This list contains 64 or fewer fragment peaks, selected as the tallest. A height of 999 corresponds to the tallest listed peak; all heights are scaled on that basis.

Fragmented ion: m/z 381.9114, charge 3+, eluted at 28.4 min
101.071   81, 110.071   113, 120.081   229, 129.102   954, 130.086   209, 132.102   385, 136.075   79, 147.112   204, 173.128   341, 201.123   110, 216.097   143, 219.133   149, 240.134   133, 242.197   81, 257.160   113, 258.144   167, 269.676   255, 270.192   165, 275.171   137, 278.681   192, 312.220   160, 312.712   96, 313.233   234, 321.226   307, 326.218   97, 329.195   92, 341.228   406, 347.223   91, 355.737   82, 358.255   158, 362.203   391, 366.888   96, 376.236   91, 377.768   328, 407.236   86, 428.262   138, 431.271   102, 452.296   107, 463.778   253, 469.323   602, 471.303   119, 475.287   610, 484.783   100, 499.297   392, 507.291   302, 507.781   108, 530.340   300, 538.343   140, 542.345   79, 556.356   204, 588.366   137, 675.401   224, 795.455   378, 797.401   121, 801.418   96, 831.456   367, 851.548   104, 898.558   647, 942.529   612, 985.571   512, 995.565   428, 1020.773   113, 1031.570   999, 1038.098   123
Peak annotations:
129.102  y1-H2O
475.287  y4
469.323  b4
341.228  b3
362.203  y3
269.676  b5-H2O^2
313.233  a3
675.401  y6
130.086  y1-NH3
147.112  y1
556.356  b5
278.681  b5^2
258.144  y2-NH3
270.192  b2
538.343  b5-H2O
275.171  y2
588.366  y5
257.160  y2-H2O
452.296  b4-NH3
851.548  b8-H2O
326.218  b6-H2O^2
329.195  y6-H2O^2
376.236  prec-NH3^3
242.197  a2
101.071  immonium Q
Possible sequences:
1. RIAKSILSQK (prob. 99%)
Modifications: none
Formula: C50H94N16O14
Calculated monoisotopic mass: 1142.7135 Da
Explained intensity: 39%
Protein match: LINE-1 retrotransposable element ORF2 protein (O00370)
Protein's organism: Homo sapiens
Neutral mass: 1142.712 Da

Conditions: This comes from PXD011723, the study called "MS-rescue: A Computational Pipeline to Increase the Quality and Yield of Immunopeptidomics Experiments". The origin of the sample is Homo sapiens. The spectra come from peptides that were not subjected to protease digestion. Data acquired on Orbitrap Fusion Lumos.